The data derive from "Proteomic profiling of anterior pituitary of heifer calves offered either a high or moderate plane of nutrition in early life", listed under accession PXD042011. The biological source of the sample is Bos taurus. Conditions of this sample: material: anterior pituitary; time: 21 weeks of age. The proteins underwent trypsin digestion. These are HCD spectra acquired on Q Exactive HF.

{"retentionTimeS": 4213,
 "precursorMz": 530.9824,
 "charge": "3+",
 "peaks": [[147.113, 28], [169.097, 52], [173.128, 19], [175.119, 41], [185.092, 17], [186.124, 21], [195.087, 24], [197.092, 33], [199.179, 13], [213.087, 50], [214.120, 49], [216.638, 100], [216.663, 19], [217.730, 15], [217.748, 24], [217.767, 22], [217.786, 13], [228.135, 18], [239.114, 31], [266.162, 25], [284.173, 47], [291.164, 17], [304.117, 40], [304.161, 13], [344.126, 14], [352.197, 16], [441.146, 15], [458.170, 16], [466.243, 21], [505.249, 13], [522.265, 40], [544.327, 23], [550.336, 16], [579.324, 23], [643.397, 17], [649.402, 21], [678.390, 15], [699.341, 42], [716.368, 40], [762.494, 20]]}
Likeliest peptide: SLVHLVLIGNQIER (good)
Modified residues: none
Calculated monoisotopic mass: 1589.9253 Da
Mass error: +0.0 ppm
Share of listed intensity explained: 20%
Cleavages seen: 6 of 13
Protein: Extracellular matrix protein 2 (ECM2, Q3MHH9)
Position in protein: 538-551
Species: Bos taurus
Observed mass: 1589.925 Da
Order taken from the database: S1-L5, G9-I12
Peak labels: 173.128 = a2, 175.119 = y1, 304.161 = y2, 550.336 = b5, 649.402 = b6, 699.341 = y6-NH3, 716.368 = y6, 762.494 = b7